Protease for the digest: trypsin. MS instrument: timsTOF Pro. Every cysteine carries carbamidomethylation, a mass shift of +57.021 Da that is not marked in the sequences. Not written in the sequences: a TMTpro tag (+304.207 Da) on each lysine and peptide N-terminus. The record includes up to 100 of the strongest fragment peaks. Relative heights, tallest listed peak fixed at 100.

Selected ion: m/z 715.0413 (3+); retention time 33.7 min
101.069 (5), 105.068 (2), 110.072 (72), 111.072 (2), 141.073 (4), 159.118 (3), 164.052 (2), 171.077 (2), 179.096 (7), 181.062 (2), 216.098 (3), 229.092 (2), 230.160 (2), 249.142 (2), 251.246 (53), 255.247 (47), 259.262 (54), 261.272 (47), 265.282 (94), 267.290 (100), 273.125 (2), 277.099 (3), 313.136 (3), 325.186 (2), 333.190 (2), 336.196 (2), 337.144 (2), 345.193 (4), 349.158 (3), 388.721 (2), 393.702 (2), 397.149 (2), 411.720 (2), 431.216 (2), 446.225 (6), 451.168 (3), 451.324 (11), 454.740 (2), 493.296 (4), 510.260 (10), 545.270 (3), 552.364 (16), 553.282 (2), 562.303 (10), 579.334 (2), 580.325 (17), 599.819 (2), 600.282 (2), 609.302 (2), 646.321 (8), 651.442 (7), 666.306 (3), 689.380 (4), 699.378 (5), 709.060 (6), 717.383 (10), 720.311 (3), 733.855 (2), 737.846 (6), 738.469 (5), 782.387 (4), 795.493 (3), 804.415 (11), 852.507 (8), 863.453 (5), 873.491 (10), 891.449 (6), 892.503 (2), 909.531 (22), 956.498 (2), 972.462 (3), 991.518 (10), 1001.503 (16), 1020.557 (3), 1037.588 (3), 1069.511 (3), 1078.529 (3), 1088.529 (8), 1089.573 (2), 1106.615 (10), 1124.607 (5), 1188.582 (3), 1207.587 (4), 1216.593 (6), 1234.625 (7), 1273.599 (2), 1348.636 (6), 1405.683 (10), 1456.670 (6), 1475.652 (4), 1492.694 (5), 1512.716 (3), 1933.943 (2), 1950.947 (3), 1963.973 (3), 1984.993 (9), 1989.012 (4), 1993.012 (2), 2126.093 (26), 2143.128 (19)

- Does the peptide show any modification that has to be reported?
  No, none.

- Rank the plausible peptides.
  {"TSSHSSQSQGGGSVTK": "99%"}

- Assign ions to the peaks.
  {"Imm-H": 110.07, "y7": 909.53, "parent": 2143.13, "b3": 580.33, "y2": 552.36, "b7-18": 1001.50, "y1": 451.32, "b5": 804.42, "b4": 717.38, "y9-18": 1106.62, "b7^2+": 510.26, "b12": 1405.68, "b8-18": 1088.53, "b10^2+": 646.32, "y6": 852.51, "y3": 651.44, "b9-18": 1216.59, "b11": 1348.64, "b13-18^2+": 737.85, "b6^2+": 446.23, "b6": 891.45, "y9": 1124.61, "a6": 863.45, "b13": 1492.69, "y4": 738.47, "b4-18": 699.38, "b2": 493.30, "b13-17": 1475.65, "b11-17^2+": 666.31, "y8-17": 1020.56, "b8-17^2+": 545.27, "y5": 795.49, "y8": 1037.59, "b10-18": 1273.60, "b5-18^2+": 393.70, "y7-17": 892.50}

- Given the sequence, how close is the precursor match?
  Theoretical m/z 715.0460; mass error -6.6 ppm.

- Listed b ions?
  b2, b3, b4, b5, b6, b7, b10, b11, b12 and b13.